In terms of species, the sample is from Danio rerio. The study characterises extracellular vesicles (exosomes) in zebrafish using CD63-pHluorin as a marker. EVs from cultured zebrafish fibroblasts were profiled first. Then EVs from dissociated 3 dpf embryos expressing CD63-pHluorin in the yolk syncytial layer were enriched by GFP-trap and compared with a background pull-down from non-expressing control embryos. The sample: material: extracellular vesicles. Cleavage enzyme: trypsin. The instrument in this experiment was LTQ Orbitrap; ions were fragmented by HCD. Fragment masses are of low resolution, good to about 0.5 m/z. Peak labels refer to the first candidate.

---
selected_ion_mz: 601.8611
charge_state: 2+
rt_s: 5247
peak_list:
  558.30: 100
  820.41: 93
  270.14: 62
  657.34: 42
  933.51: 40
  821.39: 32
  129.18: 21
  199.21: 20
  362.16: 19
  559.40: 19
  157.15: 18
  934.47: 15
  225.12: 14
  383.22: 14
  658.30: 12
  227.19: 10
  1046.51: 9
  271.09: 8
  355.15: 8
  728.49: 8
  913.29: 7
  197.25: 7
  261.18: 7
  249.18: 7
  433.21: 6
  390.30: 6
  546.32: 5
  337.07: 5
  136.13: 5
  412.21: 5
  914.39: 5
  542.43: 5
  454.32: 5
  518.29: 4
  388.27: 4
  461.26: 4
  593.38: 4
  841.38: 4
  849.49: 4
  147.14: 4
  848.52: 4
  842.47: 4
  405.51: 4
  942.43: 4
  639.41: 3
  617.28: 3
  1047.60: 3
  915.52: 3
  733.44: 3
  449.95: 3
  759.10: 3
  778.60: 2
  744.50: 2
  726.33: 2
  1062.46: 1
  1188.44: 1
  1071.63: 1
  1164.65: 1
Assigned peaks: 147.14 y1 | 362.16 y4 | 461.26 y5 | 558.30 y6 | 657.34 y7 | 820.41 y8 | 933.51 y9 | 1046.51 y10 | 157.15 b2 | 270.14 b3 | 383.22 b4 | 546.32 b5 | 841.38 b8 | 639.41 y7-18 | 355.15 a4 | 518.29 a5 | 129.18 a2 or y1-18 | 136.13 immonium Y | 559.40 y6+i | 658.30 y7+i | 821.39 y8+i | 934.47 y9+i | 1047.60 y10+i
Candidates:
1. GVLLYVPVSAGK - 99%
PTMs: none
Chemical formula: C57H95N13O15
Calculated mass: 1201.7071 Da
Precursor mass error: +0.5 ppm
Share of listed intensity explained: 75%
Bond coverage: 8 of 11
Protein match: Phosphoribosylformylglycinamidine synthase (pfas, Q5TZ72)
Location: 838-849
Organism: Danio rerio
Order taken from the database: G1-V2, S9-G11